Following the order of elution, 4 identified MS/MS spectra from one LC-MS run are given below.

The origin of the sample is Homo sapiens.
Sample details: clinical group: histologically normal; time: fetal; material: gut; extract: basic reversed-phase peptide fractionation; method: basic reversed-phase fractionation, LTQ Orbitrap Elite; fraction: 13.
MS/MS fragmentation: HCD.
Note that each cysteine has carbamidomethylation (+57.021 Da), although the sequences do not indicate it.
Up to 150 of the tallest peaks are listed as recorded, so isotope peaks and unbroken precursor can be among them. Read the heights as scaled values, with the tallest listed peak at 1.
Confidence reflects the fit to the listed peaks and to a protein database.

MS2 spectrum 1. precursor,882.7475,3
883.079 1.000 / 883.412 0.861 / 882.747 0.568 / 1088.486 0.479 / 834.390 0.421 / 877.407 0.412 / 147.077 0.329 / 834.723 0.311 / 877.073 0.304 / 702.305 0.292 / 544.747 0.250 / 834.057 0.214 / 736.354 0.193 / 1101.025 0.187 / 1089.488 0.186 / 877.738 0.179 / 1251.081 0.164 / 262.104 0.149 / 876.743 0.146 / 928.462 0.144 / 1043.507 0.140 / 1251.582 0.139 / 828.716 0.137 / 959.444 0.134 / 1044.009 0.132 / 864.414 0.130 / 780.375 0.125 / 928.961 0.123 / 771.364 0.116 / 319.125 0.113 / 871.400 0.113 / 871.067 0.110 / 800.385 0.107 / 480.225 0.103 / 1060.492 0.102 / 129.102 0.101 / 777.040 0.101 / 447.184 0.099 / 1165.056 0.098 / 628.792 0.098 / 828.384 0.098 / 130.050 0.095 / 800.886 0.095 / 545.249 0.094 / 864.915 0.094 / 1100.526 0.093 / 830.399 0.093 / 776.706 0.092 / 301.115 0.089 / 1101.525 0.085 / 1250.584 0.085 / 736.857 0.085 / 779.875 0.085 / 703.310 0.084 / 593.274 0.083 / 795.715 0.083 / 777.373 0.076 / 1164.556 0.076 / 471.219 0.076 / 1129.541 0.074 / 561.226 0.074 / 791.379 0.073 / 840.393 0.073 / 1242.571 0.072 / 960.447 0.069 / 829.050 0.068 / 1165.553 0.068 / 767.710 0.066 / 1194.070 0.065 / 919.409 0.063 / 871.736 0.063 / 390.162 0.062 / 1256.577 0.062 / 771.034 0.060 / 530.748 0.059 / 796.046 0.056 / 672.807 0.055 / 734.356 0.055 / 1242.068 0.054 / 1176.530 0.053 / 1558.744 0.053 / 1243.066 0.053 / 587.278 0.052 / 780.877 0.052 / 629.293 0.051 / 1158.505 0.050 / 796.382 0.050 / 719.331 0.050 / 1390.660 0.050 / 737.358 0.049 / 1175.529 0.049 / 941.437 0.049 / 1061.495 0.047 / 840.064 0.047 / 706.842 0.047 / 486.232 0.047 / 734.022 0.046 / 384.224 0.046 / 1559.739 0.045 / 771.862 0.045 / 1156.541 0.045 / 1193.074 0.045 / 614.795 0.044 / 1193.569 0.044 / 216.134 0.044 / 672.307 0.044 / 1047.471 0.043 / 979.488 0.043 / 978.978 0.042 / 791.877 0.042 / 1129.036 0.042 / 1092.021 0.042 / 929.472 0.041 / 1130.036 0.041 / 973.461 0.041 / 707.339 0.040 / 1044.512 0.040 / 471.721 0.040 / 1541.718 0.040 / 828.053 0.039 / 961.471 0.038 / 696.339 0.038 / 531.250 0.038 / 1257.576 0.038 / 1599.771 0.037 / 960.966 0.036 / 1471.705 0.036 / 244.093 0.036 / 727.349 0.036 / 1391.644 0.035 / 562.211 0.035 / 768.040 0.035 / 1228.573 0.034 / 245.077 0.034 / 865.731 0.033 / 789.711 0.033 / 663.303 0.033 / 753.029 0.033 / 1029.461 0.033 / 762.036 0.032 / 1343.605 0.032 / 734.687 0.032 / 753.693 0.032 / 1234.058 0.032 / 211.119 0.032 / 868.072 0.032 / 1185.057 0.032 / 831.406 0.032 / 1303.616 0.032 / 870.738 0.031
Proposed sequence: AREETDKEEPASKQQKTENGAGDQ
Confidence in the match: 99%
Other possibilities: -
PTMs: none
Mass error: +1.6 ppm
Intensity explained: 77%
Stretches of unproven order: A1-E4
Annotation:
- 130.050: y1-NH3
- 147.077: y1
- 211.119: b2-NH3
- 216.134: SK internal
- 244.093: y2-H2O
- 245.077: y2-NH3
- 262.104: y2
- 301.115: y3-H2O
- 319.125: y3
- 384.224: PASK internal
- 390.162: y4
- 447.184: y5
- 471.219: b8-H2O(2+)
- 471.721: b8-H2O(2+) M+1
- 480.225: b8(2+)
- 486.232: b4
- 544.747: b9(2+)
- 545.249: b9(2+) M+1
- 561.226: y6
- 587.278: b5
- 593.274: b10(2+)
- 628.792: b11(2+)
- 629.293: b11(2+) M+1
- 663.303: b12-H2O(2+)
- 672.307: b12(2+)
- 672.807: b12(2+) M+1
- 702.305: b6
- 703.310: b6 M+1
- 727.349: b13-H2O(2+)
- 736.354: b13(2+)
- 736.857: b13(2+) M+1
- 737.358: b13(2+) M+2
- 771.364: y15-NH3(2+)
- 771.862: y15-NH3(2+) M+1
- 779.875: y15(2+)
- 780.375: y15(2+) M+1
- 780.877: y15(2+) M+2
- 791.379: b14-H2O(2+)
- 791.877: b14-H2O(2+) M+1
- 800.385: b14(2+)
- 800.886: b14(2+) M+1
- 830.399: b7
- 831.406: b7 M+1
- 864.414: b15(2+)
- 864.915: b15(2+) M+1
- 876.743: precursor-H2O(3+)
- 877.073: precursor-NH3(3+)
- 877.407: precursor-NH3(3+) M+1
- 877.738: precursor-NH3(3+) M+2
- 882.747: precursor(3+)
- 883.079: precursor(3+) M+1
- 883.412: precursor(3+) M+2
- 919.409: y9
- 928.462: b16(2+)
- 928.961: b16(2+) M+1
- 941.437: b8-H2O
- 959.444: b8
- 960.447: b8 M+1
- 978.978: b17(2+)
- 979.488: b17(2+) M+1
- 1029.461: y10-H2O
- 1043.507: b18(2+)
- 1044.009: b18(2+) M+1
- 1044.512: b18(2+) M+2
- 1047.471: y10
- 1060.492: a9
- 1061.495: a9 M+1
- 1088.486: b9
- 1089.488: b9 M+1
- 1092.021: b19-NH3(2+)
- 1100.526: b19(2+)
- 1101.025: b19(2+) M+1
- 1101.525: b19(2+) M+2
- 1129.036: b20(2+)
- 1129.541: b20(2+) M+1
- 1130.036: b20(2+) M+2
- 1158.505: y11-NH3
- 1164.556: b21(2+)
- 1165.056: b21(2+) M+1
- 1165.553: b21(2+) M+2
- 1175.529: y11
- 1176.530: y11 M+1
- 1193.074: b22(2+)
- 1193.569: b22(2+) M+1
- 1194.070: b22(2+) M+2
- 1242.068: b23-NH3(2+)
- 1242.571: b23-NH3(2+) M+1
- 1243.066: b23-NH3(2+) M+2
- 1250.584: b23(2+)
- 1251.081: b23(2+) M+1
- 1251.582: b23(2+) M+2
- 1256.577: b11
- 1257.576: b11 M+1
- 1303.616: y12
- 1343.605: b12
- 1390.660: y13
- 1471.705: b13
- 1541.718: y15-NH3
- 1558.744: y15
- 1559.739: y15 M+1
- 1599.771: b14

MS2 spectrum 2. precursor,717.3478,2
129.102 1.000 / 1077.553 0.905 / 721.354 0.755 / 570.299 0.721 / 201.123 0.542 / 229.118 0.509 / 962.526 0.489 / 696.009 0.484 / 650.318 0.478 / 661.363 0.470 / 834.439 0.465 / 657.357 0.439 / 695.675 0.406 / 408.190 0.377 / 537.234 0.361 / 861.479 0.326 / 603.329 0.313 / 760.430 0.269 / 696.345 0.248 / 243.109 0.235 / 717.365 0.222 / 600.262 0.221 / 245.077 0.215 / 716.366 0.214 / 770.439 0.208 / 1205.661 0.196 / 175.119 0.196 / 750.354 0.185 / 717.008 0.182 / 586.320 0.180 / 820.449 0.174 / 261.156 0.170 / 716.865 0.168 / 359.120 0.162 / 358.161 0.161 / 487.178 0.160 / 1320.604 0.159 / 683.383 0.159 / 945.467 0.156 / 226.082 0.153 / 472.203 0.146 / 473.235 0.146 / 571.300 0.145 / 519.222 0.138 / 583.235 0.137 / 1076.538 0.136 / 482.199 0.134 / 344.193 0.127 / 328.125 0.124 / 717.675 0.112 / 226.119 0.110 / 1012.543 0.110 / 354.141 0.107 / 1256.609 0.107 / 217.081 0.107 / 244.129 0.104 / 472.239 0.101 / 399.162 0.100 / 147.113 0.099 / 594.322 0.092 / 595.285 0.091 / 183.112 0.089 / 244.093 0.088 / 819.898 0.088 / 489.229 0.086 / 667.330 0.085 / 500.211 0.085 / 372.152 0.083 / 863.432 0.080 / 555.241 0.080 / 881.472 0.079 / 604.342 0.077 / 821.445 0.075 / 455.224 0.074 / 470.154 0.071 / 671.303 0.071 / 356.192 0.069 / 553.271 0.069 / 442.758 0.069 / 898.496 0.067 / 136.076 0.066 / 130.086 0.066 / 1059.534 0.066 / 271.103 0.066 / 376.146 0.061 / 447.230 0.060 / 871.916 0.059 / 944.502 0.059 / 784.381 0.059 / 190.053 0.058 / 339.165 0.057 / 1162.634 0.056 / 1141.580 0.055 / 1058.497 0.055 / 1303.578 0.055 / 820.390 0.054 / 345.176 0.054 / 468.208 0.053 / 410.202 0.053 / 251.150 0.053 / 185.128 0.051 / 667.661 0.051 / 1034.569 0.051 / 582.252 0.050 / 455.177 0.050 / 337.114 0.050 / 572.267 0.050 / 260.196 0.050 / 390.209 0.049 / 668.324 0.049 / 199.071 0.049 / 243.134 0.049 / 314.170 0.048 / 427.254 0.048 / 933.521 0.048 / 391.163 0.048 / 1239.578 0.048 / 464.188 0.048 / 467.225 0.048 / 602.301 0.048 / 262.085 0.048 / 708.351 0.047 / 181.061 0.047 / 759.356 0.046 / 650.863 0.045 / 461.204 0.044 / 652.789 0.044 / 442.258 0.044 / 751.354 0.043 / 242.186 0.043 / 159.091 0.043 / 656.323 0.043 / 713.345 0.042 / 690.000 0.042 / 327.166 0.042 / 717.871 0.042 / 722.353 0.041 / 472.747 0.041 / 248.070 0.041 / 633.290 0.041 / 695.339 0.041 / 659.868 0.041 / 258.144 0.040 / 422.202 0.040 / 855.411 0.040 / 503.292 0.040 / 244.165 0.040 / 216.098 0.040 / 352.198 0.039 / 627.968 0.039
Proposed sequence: IDENQLALEM[Oxidation]NK
Confidence in the match: 99%
Other possibilities: -
PTMs: oxidation on M10
Mass error: -4.0 ppm
Intensity explained: 43%
Stretches of unproven order: none
Annotation:
- 129.102: y1-H2O
- 130.086: y1-NH3
- 147.113: y1
- 201.123: a2
- 229.118: b2
- 244.129: y2-NH3
- 261.156: y2
- 314.170: ALE internal
- 344.193: y3-CH4SO
- 354.141: ENQ-H2O internal
- 356.192: NQL internal
- 358.161: b3
- 359.120: DEN internal
- 372.152: ENQ internal
- 391.163: y3-NH3
- 408.190: y3
- 427.254: LALE internal
- 455.177: b4-NH3
- 461.204: ALEM[Oxidation] internal
- 472.203: b4
- 472.747: y8-H2O(2+)
- 473.235: y8-NH3(2+)
- 487.178: DENQ internal
- 519.222: y4-H2O
- 537.234: y4
- 572.267: a5
- 582.252: b5-H2O
- 583.235: b5-NH3
- 586.320: y5-CH4SO
- 600.262: b5
- 633.290: y5-NH3
- 650.318: y5
- 657.357: y6-CH4SO
- 695.339: b6-H2O
- 708.351: precursor-H2O(2+)
- 713.345: b6
- 721.354: y6
- 722.353: y6 M+1
- 770.439: y7-CH4SO
- 784.381: b7
- 834.439: y7
- 898.496: y8-CH4SO
- 945.467: y8-NH3
- 1012.543: y9-CH4SO
- 1076.538: y9
- 1141.580: y10-CH4SO
- 1256.609: y11-CH4SO
- 1303.578: y11-NH3
- 1320.604: y11

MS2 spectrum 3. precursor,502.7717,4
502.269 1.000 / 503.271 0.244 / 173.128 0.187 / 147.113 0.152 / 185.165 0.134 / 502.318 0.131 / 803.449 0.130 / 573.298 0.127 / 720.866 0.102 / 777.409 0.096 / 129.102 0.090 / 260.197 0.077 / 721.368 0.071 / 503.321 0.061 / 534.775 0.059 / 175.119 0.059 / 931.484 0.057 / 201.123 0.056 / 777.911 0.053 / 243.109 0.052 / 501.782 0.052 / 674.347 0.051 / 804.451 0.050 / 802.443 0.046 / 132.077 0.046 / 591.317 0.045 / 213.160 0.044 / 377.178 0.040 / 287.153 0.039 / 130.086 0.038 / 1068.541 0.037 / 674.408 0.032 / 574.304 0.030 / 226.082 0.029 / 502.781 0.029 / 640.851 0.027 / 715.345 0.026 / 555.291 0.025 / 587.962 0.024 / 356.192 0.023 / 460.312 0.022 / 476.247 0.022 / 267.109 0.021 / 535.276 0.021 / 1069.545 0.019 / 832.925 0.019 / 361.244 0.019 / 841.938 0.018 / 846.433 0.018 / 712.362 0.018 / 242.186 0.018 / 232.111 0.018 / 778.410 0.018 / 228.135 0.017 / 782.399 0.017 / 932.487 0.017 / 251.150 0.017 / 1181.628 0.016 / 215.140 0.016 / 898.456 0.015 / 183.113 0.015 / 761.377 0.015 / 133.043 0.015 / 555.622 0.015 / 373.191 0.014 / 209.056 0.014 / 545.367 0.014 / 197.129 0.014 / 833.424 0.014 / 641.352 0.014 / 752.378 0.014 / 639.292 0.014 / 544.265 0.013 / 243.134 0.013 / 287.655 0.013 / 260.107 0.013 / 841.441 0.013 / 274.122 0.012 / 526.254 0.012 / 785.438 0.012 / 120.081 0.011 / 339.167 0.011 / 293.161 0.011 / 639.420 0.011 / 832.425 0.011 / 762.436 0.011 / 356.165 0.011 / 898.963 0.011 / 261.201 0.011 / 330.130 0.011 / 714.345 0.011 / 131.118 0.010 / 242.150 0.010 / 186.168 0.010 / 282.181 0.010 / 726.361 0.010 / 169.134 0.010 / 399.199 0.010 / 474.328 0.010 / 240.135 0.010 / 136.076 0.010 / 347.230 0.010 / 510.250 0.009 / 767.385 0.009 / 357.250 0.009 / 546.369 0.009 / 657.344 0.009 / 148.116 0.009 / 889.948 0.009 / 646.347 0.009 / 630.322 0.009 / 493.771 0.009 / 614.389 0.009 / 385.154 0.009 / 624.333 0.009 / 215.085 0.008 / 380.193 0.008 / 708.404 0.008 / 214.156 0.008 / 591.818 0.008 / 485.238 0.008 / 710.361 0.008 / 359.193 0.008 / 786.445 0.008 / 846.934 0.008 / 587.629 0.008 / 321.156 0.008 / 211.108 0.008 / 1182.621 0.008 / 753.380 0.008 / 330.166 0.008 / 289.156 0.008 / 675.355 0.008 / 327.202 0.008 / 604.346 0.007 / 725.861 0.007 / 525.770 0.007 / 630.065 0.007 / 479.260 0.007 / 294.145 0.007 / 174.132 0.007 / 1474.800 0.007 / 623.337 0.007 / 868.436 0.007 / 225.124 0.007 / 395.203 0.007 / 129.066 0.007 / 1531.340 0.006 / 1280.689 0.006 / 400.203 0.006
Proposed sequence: VLNQLCVLHEKTPVSDR
Confidence in the match: 99%
Other possibilities: -
PTMs: only the fixed ones
Mass error: +0.3 ppm
Intensity explained: 35%
Stretches of unproven order: V1-L2, S15-D16
Annotation:
- 133.043: immonium C(cam)
- 169.134: PV-CO internal
- 175.119: y1
- 185.165: a2
- 186.168: a2 M+1
- 197.129: PV internal
- 213.160: b2
- 214.156: QL-CO internal
- 228.135: LN internal
- 232.111: CV-CO internal
- 242.150: QL internal
- 243.109: NQ internal
- 251.150: LH internal
- 260.107: CV internal
- 267.109: HE internal
- 274.122: LC internal
- 287.153: y5(2+)
- 287.655: y5(2+) M+1
- 327.202: b3
- 356.192: LNQ internal
- 359.193: EKT internal
- 373.191: LCV internal
- 377.178: y3
- 380.193: LHE internal
- 395.203: HEK internal
- 476.247: y4
- 479.260: b12(3+)
- 510.250: CVLH internal
- 525.770: y9-H2O(2+)
- 534.775: y9(2+)
- 535.276: y9(2+) M+1
- 555.291: y5-H2O
- 573.298: y5
- 574.304: y5 M+1
- 591.317: y10(2+)
- 591.818: y10(2+) M+1
- 640.851: y11(2+)
- 641.352: y11(2+) M+1
- 674.347: y6
- 675.355: y6 M+1
- 710.361: b6-H2O
- 720.866: y12(2+)
- 721.368: y12(2+) M+1
- 777.409: y13(2+)
- 777.911: y13(2+) M+1
- 778.410: y13(2+) M+2
- 802.443: y7
- 832.425: y14-H2O(2+)
- 832.925: y14-NH3(2+)
- 833.424: y14-NH3(2+) M+1
- 841.441: y14(2+)
- 841.938: y14(2+) M+1
- 889.948: y15-NH3(2+)
- 898.456: y15(2+)
- 898.963: y15(2+) M+1
- 931.484: y8
- 932.487: y8 M+1
- 1068.541: y9
- 1069.545: y9 M+1
- 1181.628: y10
- 1182.621: y10 M+1
- 1280.689: y11

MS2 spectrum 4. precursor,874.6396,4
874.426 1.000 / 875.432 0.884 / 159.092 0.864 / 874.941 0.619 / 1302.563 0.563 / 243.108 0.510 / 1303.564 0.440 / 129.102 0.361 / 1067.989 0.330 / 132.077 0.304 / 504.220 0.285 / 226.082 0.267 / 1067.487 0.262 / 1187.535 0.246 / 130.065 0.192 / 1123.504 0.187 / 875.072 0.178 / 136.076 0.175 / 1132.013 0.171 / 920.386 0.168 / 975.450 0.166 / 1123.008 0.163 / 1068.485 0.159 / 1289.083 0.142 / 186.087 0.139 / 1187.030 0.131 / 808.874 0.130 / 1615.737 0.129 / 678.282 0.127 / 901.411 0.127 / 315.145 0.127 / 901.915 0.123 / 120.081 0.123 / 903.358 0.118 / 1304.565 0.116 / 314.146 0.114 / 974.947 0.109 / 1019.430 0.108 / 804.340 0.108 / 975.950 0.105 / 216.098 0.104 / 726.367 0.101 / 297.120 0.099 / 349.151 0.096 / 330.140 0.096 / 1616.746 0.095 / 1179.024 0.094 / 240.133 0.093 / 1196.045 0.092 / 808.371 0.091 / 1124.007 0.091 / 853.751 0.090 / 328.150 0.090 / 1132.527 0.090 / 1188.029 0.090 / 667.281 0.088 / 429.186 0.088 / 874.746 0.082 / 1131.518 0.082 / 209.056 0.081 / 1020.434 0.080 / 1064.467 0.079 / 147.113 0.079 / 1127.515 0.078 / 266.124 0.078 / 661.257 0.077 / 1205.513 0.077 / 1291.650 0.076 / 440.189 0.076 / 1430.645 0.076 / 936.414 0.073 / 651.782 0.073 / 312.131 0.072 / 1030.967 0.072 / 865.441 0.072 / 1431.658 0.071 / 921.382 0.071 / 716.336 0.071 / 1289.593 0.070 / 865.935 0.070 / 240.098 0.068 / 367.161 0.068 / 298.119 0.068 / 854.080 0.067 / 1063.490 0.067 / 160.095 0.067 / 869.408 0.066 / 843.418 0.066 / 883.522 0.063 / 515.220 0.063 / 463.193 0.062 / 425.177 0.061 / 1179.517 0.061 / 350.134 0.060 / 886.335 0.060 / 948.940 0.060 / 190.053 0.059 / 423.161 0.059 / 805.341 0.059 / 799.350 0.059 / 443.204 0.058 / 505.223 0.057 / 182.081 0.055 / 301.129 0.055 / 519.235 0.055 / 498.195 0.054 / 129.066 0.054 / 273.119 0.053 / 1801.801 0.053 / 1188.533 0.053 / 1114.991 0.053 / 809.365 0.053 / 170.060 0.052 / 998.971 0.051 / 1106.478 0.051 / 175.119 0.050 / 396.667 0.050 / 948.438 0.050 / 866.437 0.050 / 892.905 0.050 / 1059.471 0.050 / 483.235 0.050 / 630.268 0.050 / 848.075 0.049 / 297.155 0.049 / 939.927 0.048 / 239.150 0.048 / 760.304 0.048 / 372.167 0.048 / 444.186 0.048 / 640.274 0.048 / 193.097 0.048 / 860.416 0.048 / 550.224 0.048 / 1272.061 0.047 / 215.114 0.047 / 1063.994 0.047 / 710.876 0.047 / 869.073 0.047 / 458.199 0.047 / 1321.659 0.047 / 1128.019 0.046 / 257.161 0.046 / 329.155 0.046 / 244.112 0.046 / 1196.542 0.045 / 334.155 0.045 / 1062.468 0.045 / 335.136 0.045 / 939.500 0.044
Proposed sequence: NQSQGYNQWQQGQFWGQKPWSQHYHQGY
Confidence in the match: 99%
Other possibilities: -
PTMs: none
Mass error: -1.8 ppm
Intensity explained: 55%
Stretches of unproven order: N1-Q2, N7-Q8, W9-Q10, G12-Q13, G16-K18, S21-Q22, Q26-G27
Annotation:
- 120.081: immonium F
- 136.076: immonium Y
- 159.092: immonium W
- 160.095: immonium W M+1
- 182.081: y1
- 186.087: QG internal
- 215.114: a2
- 216.098: QS internal
- 226.082: b2-NH3
- 243.108: b2
- 244.112: b2 M+1
- 257.161: QK internal
- 266.124: QH internal
- 273.119: SQG internal
- 301.129: HY internal
- 312.131: b3-H2O
- 314.146: QQG internal
- 315.145: QW internal
- 330.140: b3
- 334.155: FW internal
- 335.136: GYN internal
- 349.151: y3-H2O
- 350.134: y3-NH3
- 367.161: y3
- 372.167: WGQ internal
- 429.186: NQW internal
- 440.189: b4-H2O
- 443.204: QWQ internal
- 458.199: b4
- 463.193: QGYN internal
- 498.195: b5-NH3
- 504.220: y4
- 505.223: y4 M+1
- 515.220: b5
- 519.235: GQFW internal
- 651.782: y10(2+)
- 661.257: b6-NH3
- 667.281: y5
- 678.282: b6
- 799.350: PWSQHY internal
- 804.340: y6
- 805.341: y6 M+1
- 808.371: y13(2+)
- 808.874: y13(2+) M+1
- 892.905: y14-NH3(2+)
- 901.411: y14(2+)
- 901.915: y14(2+) M+1
- 903.358: b8-NH3
- 920.386: b8
- 921.382: b8 M+1
- 974.947: y15(2+)
- 975.450: y15(2+) M+1
- 975.950: y15(2+) M+2
- 1019.430: y8
- 1020.434: y8 M+1
- 1067.487: y17(2+)
- 1067.989: y17(2+) M+1
- 1068.485: y17(2+) M+2
- 1123.008: y18-NH3(2+)
- 1123.504: y18-NH3(2+) M+1
- 1124.007: y18-NH3(2+) M+2
- 1131.518: y18(2+)
- 1132.013: y18(2+) M+1
- 1187.030: y19-NH3(2+)
- 1187.535: y19-NH3(2+) M+1
- 1188.029: y19-NH3(2+) M+2
- 1188.533: y19-NH3(2+) M+3
- 1205.513: y9
- 1302.563: y10
- 1303.564: y10 M+1
- 1304.565: y10 M+2
- 1615.737: y13
- 1616.746: y13 M+1
- 1801.801: y14